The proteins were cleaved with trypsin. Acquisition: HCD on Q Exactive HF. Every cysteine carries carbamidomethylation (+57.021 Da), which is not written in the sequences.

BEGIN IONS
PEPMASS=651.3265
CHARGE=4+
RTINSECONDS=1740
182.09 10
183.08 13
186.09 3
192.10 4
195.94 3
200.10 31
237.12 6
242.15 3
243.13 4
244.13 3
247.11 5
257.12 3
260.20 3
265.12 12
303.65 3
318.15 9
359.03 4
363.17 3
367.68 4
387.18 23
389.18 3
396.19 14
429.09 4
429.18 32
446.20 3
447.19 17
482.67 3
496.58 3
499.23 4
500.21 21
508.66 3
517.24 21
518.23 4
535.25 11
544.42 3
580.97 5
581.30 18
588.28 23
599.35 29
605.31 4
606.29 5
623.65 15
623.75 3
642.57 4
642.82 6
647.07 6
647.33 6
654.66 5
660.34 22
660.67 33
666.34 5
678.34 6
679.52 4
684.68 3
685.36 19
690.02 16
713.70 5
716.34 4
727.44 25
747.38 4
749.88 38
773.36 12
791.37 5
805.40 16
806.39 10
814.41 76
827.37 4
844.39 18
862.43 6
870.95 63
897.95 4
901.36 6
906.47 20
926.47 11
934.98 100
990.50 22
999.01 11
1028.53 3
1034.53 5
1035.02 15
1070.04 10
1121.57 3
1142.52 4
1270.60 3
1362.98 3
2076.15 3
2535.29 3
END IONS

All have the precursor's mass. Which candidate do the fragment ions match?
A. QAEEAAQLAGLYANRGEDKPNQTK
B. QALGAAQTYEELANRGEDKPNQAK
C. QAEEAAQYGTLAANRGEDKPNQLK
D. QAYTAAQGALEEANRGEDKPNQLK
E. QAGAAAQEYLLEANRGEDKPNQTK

Selected: D, QAYTAAQGALEEANRGEDKPNQLK. Per candidate, the matched b and y ions number 1 for A, 1 for B, 6 for C, 24 for D and 2 for E.

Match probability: 0.99
Fragment annotation: b2-H2O (182.09), b2-NH3 (183.08), int QG (186.09), b2 (200.10), int YT-CO (237.12), int QL (242.15), int LE (243.13), int DK (244.13), int YT-H2O (247.11), int AQG (257.12), y2 (260.20), int YT (265.12), b3 (363.17), b4-H2O (446.20), b4-NH3 (447.19), b5-H2O (517.24), b5-NH3 (518.23), b5 (535.25), y15^3 (580.97), b6-H2O (588.28), y5 (599.35), b6 (606.29), y17^3 (623.65), prec-NH3^4 (647.07), prec-NH3^4+i (647.33), y18^3 (666.34), y12^2 (685.36), y19^3 (690.02), y20^3 (713.70), b7-H2O (716.34), y6 (727.44), y21^3 (747.38), y13^2 (749.88), b8-H2O (773.36), b8 (791.37), y14-H2O^2 (805.40), y14^2 (814.41), b9-H2O (844.39), y15-NH3^2 (862.43), y15^2 (870.95), y16-NH3^2 (897.95), y16^2 (906.47), y17-NH3^2 (926.47), y17^2 (934.98), y18-NH3^2 (990.50), y18^2 (999.01), y9 (1028.53), y19^2 (1034.53), y20^2 (1070.04)